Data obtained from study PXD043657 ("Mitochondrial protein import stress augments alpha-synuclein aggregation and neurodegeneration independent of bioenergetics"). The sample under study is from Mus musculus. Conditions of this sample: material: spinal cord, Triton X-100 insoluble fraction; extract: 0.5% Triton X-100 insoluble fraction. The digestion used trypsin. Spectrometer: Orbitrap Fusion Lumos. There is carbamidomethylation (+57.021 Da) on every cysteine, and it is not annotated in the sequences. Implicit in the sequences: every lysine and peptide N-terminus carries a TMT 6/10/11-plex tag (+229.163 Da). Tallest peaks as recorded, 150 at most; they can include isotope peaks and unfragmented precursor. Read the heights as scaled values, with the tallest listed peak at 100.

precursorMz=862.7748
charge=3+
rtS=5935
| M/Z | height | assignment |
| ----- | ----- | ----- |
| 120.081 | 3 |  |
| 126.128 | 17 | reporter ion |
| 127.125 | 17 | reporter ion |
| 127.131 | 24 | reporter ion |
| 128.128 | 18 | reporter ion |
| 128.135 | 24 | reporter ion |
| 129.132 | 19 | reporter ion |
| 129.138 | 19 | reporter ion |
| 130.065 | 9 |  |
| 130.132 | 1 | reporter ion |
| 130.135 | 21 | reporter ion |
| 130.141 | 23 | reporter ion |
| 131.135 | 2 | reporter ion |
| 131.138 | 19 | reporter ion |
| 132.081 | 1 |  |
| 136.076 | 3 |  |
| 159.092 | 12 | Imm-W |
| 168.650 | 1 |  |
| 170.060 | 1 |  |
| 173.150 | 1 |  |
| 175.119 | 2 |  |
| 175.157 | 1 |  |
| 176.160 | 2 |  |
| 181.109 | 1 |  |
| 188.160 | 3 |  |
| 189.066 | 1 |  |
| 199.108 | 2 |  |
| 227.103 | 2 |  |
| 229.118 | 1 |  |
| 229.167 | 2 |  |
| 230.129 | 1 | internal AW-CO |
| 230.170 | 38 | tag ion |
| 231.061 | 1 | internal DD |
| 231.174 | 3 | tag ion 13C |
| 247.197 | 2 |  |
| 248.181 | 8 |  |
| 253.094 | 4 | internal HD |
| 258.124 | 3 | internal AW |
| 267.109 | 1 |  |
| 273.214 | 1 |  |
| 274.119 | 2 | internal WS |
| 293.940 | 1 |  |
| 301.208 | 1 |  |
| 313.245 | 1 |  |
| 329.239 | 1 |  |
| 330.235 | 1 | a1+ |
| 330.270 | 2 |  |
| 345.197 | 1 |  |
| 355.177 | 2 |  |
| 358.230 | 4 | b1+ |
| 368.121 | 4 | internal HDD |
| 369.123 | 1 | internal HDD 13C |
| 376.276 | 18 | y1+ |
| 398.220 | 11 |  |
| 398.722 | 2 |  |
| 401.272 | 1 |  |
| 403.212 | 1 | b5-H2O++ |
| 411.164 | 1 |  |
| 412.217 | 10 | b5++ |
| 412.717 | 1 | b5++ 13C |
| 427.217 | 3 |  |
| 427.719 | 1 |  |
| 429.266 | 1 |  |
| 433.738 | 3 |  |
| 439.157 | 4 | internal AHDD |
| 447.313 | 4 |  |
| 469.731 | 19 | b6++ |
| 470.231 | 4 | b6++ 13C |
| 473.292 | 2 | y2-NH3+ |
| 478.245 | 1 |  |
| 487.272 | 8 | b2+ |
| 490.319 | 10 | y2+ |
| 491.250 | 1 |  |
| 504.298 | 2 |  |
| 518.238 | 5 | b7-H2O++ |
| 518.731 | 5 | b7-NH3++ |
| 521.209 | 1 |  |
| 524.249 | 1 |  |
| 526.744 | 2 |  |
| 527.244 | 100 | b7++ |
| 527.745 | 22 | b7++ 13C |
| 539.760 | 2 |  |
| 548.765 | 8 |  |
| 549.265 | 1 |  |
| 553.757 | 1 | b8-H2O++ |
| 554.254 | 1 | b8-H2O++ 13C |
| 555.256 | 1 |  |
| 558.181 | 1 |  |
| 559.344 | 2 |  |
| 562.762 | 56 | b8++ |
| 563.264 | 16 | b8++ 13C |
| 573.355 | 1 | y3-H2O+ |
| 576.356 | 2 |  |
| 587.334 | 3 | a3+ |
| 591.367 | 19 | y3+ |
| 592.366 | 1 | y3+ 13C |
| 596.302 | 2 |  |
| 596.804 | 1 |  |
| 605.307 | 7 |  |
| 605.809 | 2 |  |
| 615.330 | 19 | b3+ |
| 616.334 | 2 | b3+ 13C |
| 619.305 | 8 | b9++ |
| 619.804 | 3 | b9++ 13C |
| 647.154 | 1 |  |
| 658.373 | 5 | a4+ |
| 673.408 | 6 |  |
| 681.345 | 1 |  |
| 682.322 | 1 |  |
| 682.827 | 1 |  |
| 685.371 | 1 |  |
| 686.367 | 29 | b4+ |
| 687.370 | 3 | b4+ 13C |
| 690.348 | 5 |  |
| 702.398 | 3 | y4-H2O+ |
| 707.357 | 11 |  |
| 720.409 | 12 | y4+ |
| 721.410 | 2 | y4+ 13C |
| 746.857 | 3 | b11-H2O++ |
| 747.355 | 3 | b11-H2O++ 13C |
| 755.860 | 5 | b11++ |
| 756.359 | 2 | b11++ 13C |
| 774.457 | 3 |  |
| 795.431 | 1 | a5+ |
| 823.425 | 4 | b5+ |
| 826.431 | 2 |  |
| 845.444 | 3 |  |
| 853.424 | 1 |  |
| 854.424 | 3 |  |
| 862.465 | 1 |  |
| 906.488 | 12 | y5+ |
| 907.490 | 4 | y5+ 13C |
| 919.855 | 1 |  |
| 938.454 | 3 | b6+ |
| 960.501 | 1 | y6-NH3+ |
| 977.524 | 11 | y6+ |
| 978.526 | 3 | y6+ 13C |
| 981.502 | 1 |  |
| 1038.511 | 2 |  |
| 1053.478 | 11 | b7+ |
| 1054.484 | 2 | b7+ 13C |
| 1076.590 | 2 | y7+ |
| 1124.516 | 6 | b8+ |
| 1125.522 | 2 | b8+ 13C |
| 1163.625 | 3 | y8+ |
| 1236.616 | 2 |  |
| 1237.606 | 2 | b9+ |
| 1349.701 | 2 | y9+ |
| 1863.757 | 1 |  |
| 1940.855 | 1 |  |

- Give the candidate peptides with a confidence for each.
    QEQAHDDAIWSVAWETNK [firm, 99%]

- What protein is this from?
  Superkiller complex protein 8 (Skic8, Q9ERF3), residues 11 to 28.

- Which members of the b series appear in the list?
  b1, b2, b3, b4, b5, b6, b7, b8, b9 and b11.

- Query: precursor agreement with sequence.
  Calculated m/z: 862.7711; error: +4.2 ppm.